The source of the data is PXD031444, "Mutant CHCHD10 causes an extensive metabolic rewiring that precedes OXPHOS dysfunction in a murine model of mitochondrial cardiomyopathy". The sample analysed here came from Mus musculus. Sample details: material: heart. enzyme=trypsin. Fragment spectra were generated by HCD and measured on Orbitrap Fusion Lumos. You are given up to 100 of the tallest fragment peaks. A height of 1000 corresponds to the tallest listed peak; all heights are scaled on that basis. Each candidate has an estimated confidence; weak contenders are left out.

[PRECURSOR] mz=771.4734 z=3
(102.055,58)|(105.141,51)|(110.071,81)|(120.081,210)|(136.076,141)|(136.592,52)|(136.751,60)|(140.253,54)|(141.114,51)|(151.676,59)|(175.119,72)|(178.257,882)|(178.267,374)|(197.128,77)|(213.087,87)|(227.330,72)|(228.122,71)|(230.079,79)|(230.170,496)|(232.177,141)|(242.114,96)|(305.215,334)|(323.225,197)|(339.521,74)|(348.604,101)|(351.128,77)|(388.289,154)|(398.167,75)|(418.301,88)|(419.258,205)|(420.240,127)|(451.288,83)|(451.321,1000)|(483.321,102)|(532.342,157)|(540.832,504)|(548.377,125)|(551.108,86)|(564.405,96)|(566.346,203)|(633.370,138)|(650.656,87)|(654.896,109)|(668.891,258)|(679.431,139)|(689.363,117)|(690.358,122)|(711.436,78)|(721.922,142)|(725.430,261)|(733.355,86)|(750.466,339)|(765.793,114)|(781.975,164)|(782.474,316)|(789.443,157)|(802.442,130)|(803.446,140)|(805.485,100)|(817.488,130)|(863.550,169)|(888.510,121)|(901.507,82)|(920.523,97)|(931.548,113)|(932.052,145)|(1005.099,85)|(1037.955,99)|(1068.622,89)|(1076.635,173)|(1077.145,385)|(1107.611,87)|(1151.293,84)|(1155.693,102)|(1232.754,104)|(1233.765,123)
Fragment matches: 451.321: y1 +K[+304.2071], 566.346: y2 +D, 679.431: y3 +L, 750.466: y4 +A, 863.550: y5 +L, 1232.754: y9, 420.240: b1 +[+304.2071]-D, 483.321: b3(2+) +IK[+304.2071], 540.832: b4(2+) +N[+0.9840], 633.370: b6(2+) +GQ, 668.891: b7(2+) +A, 725.430: b8(2+) +L, 781.975: b9(2+) +L, 817.488: b10(2+) +A, 931.548: b12(2+) +LD, 765.793: parent-NH3(3+), 305.215: tag ion, 932.052: b12(2+) isotope, 1233.765: y9 isotope
Call: [+304.2071]-DIK[+304.2071]N[+0.9840]GQALLALDK[+304.2071] 99%
Molecular formula: C85[13C]21H181N19[15N]6O30
Monoisotopic mass: 2311.3933 Da
Share of listed intensity explained: 37%
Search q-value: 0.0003
Neutral mass: 2311.398 Da
Order taken from the database: I2-K3, G5-Q6